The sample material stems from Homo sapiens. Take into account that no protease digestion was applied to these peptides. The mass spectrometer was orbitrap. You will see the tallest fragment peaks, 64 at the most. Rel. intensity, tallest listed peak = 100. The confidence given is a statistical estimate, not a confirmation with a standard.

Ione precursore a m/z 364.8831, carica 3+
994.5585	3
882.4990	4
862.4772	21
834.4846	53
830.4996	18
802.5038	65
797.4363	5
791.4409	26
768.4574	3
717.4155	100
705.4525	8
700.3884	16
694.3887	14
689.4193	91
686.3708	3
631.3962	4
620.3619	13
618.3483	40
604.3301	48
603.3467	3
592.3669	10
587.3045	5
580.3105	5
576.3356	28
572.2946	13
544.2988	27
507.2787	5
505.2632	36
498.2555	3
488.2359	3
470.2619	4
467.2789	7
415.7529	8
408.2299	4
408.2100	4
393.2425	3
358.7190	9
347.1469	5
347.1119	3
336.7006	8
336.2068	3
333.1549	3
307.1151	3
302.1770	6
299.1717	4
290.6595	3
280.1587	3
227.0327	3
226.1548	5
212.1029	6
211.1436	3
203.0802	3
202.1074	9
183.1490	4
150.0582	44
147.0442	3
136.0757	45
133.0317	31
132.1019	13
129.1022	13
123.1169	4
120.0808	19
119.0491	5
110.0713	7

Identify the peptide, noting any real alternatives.
LPNHRVLIM
Confidence in the match: very strong
Close rivals: none found

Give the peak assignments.
- 150.0582: y1
- 631.3962: y5
- 768.4574: y6
- 882.4990: y7
- 211.1436: b2
- 618.3483: b5
- 717.4155: b6
- 830.4996: b7
- 415.7529: b7^2
- 700.3884: b6-NH3
- 183.1490: a2
- 689.4193: a6
- 802.5038: a7
- 408.2100: int. NHR
- 505.2632: int. PNHR
- 507.2787: int. NHRV
- 604.3301: int. PNHRV
- 110.0713: imm. H